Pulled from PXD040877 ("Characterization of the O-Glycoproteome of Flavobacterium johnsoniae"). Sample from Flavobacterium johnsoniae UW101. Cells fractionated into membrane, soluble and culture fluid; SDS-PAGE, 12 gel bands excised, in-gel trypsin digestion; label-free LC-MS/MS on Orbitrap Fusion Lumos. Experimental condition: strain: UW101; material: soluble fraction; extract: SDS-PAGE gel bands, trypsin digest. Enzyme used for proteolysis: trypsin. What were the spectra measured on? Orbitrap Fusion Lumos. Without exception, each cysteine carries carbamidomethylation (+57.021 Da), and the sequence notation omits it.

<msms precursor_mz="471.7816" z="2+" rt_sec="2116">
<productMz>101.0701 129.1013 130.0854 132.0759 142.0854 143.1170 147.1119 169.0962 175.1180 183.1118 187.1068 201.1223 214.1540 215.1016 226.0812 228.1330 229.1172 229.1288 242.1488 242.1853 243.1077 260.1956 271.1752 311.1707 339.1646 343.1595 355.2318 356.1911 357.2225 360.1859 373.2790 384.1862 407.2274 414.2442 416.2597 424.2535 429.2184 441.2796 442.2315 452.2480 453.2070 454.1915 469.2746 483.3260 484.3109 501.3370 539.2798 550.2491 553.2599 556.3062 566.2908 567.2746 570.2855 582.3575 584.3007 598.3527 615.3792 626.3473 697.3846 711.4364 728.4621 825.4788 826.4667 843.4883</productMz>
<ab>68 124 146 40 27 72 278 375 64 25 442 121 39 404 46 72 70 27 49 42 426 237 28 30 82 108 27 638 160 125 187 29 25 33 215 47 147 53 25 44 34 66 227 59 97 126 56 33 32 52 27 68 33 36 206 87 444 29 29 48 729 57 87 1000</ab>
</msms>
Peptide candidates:
1. VDLNQILK (prob. 0.99)
Mods: none
Calculated monoisotopic mass: 941.5546 Da
Error: -6.3 ppm
Bonds covered: 7 of 7
From protein: histidine kinase (Fjoh_3936, A5FCX0)
Residues: 597-604
Taxon: Flavobacterium johnsoniae
Neutral mass: 941.549 Da
Order not fixed by the main ion series: none
Interpreted peaks: immonium Q = 101.07, y1-18 = 129.10, y1-17 = 130.09, y1 = 147.11, a2 = 187.11, internal DL-28 = 201.12, internal QI-28 = 214.15, b2 = 215.10, internal LN = 228.13, internal DL = 229.12, internal QI = 242.15, y2-18 = 242.19, internal NQ = 243.11, y2 = 260.20, internal DLN = 343.16, internal QIL = 355.23, internal LNQ = 356.19, y3 = 373.28, b4 = 442.23, internal LNQI = 469.27, y4-18 = 483.33, y4-17 = 484.31, y4 = 501.34, b5-17 = 553.26, b5 = 570.29, y5-17 = 598.35, y5 = 615.38, y6-17 = 711.44, y6 = 728.46, y7-18 = 825.48, y7-17 = 826.47, y7 = 843.49